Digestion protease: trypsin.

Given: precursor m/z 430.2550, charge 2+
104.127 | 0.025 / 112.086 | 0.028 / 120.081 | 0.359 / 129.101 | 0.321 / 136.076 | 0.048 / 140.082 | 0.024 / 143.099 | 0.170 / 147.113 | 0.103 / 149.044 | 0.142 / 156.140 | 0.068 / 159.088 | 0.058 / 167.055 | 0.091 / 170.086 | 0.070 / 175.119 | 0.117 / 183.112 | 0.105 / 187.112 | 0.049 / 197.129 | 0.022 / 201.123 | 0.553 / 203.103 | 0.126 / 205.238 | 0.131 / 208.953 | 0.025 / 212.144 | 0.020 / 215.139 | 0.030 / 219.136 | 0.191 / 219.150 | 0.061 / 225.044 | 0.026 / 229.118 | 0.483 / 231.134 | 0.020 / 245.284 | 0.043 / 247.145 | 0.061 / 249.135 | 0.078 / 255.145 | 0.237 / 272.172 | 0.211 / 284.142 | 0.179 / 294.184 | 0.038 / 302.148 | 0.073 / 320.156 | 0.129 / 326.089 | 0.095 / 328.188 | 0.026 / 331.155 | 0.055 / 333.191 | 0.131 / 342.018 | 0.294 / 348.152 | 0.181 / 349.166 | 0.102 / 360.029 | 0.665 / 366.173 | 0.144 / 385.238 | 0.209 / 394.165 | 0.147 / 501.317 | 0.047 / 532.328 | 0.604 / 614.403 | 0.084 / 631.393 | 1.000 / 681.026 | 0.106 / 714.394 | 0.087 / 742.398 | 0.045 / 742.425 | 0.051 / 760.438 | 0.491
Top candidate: VEVFLPR (98%)
Monoisotopic mass: 858.4963 Da; Mass error: -1.0 ppm; Intensity explained: 47%; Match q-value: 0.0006; Observed mass: 858.495 Da; Cleavage: one end was not made by the enzyme
Fragment matches: 175.12 is y1, 272.17 is y2, 532.33 is y4, 631.39 is y5, 760.44 is y6, 229.12 is b2, 328.19 is b3, 255.15 is y2-17, 742.43 is y6-18, 201.12 is a2, 219.15 is internal VF-28, 247.15 is internal VF, 112.09 is Imm-R-17, 120.08 is Imm-F